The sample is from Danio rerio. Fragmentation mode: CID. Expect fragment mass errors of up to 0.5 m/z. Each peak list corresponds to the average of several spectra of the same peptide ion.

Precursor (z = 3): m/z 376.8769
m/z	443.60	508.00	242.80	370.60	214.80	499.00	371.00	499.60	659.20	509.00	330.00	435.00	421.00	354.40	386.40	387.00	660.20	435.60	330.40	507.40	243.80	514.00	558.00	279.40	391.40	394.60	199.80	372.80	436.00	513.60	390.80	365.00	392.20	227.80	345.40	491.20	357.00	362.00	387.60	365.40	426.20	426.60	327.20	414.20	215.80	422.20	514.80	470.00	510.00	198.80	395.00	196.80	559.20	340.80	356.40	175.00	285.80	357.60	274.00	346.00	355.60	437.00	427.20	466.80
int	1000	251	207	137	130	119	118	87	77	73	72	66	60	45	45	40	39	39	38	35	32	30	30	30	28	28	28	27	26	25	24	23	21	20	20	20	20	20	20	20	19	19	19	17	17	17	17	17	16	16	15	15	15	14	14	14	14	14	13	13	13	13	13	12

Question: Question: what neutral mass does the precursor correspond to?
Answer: 1127.609 Da. Working: subtract the proton mass 1.00728 from the m/z, then multiply by 3.

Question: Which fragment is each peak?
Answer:
a2 or y5-NH3^3+: 214.80
b2: 242.80
y4^2+: 279.40
y5^2+: 330.00
b3: 357.00
precursor-H2O^3+: 370.60
y3: 421.00
y7^2+: 443.60
y8-H2O^2+: 499.00
y8^2+: 508.00
y4: 558.00
y5: 659.20
y5 13C: 660.20

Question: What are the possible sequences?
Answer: LENITHFVR
Confidence: high, 99%

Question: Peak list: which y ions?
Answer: y3, y4, y5, y7 and y8.

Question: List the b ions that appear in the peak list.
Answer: b2 and b3.

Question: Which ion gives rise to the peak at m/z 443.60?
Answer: The peak at m/z 443.60 is y7^2+: the last 7 residues (NITHFVR), charge 2+.